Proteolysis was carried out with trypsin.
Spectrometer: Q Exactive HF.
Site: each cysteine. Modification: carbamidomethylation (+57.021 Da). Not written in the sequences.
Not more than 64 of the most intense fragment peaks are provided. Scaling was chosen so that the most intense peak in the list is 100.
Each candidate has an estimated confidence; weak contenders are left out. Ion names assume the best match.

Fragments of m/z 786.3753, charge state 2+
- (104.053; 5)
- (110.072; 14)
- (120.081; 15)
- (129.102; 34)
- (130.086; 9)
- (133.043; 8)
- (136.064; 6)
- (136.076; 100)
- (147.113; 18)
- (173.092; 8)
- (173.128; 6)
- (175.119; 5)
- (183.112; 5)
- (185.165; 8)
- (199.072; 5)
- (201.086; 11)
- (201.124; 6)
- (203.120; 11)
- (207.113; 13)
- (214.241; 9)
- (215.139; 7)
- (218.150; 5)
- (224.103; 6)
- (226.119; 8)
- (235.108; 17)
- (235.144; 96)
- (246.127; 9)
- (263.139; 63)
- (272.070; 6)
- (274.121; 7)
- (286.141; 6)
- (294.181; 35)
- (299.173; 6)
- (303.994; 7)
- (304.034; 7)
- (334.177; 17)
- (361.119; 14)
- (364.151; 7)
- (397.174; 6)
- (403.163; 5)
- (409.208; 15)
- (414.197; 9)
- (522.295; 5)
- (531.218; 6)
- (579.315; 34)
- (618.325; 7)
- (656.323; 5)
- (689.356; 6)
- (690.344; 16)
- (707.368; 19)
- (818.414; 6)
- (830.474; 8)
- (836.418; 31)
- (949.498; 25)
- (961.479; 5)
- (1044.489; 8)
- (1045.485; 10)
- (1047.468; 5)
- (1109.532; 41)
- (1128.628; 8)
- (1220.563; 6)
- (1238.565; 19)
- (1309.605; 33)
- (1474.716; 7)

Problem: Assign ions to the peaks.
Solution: 147.113 y1; 294.181 y2; 409.208 y3; 522.295 y4; 579.315 y5; 707.368 y6; 836.418 y7; 949.498 y8; 1109.532 y9; 1238.565 y10; 1309.605 y11; 263.139 b2; 334.177 b3; 129.102 y1-H2O; 130.086 y1-NH3; 689.356 y6-H2O; 690.344 y6-NH3; 818.414 y7-H2O; 1220.563 y10-H2O; 235.144 a2; 173.092 AE-CO internal; 201.086 AE internal; 207.113 YA-CO internal; 235.108 YA internal; 246.127 CL-CO internal; 274.121 CL internal; 286.141 GLD internal; 299.173 QGL internal; 361.119 AEC internal; 364.151 YAE internal; 403.163 ECL internal; 414.197 QGLD internal; 120.081 immonium F; 133.043 immonium C(cam); 136.076 immonium Y

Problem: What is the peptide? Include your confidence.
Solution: VYAECLEQGLDFK [0.99]

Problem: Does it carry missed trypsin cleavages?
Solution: Zero missed sites.

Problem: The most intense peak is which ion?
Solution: For m/z 136.076, the assignment is immonium Y: the immonium ion of tyrosine.

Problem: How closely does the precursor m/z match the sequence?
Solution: We calculate m/z 786.3741, so the error is +1.5 ppm.